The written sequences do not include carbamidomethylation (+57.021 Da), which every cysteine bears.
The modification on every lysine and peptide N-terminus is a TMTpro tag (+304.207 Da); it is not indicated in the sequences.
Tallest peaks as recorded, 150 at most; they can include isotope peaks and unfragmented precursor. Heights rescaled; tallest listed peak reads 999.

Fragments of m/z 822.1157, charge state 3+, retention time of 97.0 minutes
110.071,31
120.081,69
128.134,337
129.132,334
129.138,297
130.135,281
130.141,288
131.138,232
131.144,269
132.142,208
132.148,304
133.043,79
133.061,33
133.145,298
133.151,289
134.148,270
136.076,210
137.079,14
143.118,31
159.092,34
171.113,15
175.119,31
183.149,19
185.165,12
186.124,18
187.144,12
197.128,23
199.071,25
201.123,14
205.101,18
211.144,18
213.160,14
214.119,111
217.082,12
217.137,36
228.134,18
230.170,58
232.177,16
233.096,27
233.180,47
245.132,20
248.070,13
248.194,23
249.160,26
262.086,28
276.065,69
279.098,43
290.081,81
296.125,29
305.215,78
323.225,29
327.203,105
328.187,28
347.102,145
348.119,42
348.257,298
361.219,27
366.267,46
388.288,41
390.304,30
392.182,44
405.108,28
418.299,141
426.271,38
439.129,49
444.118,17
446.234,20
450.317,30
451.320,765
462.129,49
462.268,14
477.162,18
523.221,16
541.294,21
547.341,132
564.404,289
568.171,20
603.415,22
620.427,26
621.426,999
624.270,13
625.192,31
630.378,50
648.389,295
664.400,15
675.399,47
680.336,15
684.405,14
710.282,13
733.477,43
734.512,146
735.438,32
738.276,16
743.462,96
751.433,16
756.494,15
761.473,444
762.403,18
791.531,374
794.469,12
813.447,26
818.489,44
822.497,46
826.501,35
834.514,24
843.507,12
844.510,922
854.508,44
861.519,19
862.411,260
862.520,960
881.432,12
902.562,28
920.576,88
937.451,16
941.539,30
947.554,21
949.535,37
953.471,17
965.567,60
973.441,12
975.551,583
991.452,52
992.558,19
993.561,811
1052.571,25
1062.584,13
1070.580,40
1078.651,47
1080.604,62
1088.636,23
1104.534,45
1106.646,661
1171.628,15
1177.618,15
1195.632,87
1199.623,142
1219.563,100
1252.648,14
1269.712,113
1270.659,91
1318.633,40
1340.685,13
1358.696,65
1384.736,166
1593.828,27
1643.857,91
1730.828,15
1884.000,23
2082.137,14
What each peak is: 128.134 reporter ion, 129.132 reporter ion, 129.138 reporter ion, 130.135 reporter ion, 130.141 reporter ion, 131.138 reporter ion, 131.144 reporter ion, 132.142 reporter ion, 132.148 reporter ion, 133.043 imm(C(cam)), 133.145 reporter ion, 133.151 reporter ion, 134.148 reporter ion, 136.076 imm(Y), 137.079 imm(Y) isotope, 143.118 int(GL-CO), 171.113 int(GL), 205.101 int(TM-CO), 217.137 int(MI-CO), 228.134 int(GLG), 233.096 int(TM), 245.132 int(MI), 248.070 int(DC-CO), 262.086 int(CE-CO), 276.065 int(DC), 279.098 int(YD), 290.081 int(CE), 305.215 whole tag, 347.102 int(CEG), 390.304 a1+, 392.182 int(IYD), 405.108 int(DCE), 418.299 b1+, 439.129 int(YDC), 451.320 y1+, 462.129 int(DCEG), 523.221 int(MIYD), 547.341 b2+, 564.404 y2+, 568.171 int(YDCE), 603.415 y3-H2O+, 621.426 y3+, 630.378 b3-H2O+, 648.389 b3+, 733.477 a4+, 734.512 y4+, 743.462 b4-H2O+, 761.473 b4+, 791.531 y5+, 844.510 b5-H2O+, 862.520 b5+, 902.562 y6-H2O+, 920.576 y6+, 965.567 a6+, 975.551 b6-H2O+, 993.561 b6+, 1078.651 a7+, 1080.604 y7+, 1088.636 b7-H2O+, 1106.646 b7+, 1177.618 y8-H2O+, 1195.632 y8+, 1269.712 b8+, 1340.685 y9-H2O+, 1358.696 y9+, 1384.736 b9+, 1730.828 b12+
Hits:
* IETITMIYDCEGLGLK [0.99]
Mods: only the fixed ones | Calculated mass: 2463.3250 Da | Error: +0.1 ppm | Explained intensity: 81% | Cleavages seen: 15 of 15 | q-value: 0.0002 | Protein match: SEC14-like protein 2 (Sec14l2, Q99MS0) | Protein positions: 146-161

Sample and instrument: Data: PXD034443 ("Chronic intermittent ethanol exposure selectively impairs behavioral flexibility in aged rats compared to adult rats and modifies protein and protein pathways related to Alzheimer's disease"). Species of origin: Rattus norvegicus. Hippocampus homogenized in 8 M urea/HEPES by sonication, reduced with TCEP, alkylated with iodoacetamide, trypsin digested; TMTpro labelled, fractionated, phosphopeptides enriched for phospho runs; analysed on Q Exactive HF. Recorded for this sample: material: hippocampus; time: aged (70 weeks old at start); tmt mix: ethanol gavage and water gavage rats; fraction: 7. enzyme=trypsin. Mass spectrometer used: Q Exactive HF.